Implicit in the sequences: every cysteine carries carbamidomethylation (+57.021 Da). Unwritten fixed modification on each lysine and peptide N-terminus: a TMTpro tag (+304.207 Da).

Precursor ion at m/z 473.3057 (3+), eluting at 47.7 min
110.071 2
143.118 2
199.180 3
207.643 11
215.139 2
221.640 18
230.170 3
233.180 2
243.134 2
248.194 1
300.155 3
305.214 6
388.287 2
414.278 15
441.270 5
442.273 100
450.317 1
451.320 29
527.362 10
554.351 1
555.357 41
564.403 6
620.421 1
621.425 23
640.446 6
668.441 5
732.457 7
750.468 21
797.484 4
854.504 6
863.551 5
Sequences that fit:
  HIIEGLK, confident
Elemental formula: C53[13C]14H114N12[15N]4O16 | Calculated mass: 1416.8950 Da | Matched intensity: 90% | Backbone bonds with an ion: 6 of 6 | Residues whose order the peaks leave open: none
Matched peaks: 110.071 [immonium H], 215.139 [IE-CO internal], 221.640 [b1 2+], 243.134 [IE internal], 300.155 [IEG internal], 305.214 [cleaved tag], 414.278 [a1], 442.273 [b1], 451.320 [y1], 527.362 [a2], 555.357 [b2], 564.403 [y2], 621.425 [y3], 640.446 [a3], 668.441 [b3], 732.457 [y4-H2O], 750.468 [y4], 797.484 [b4], 854.504 [b5], 863.551 [y5]

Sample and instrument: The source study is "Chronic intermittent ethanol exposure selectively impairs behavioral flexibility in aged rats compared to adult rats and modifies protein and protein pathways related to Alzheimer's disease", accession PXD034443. The sample analysed here came from Rattus norvegicus. Sample conditions: material: hippocampus; time: aged (70 weeks old at start); tmt mix: ethanol gavage and water gavage rats; fraction: 10. Proteolysis: trypsin. Which instrument? Q Exactive HF.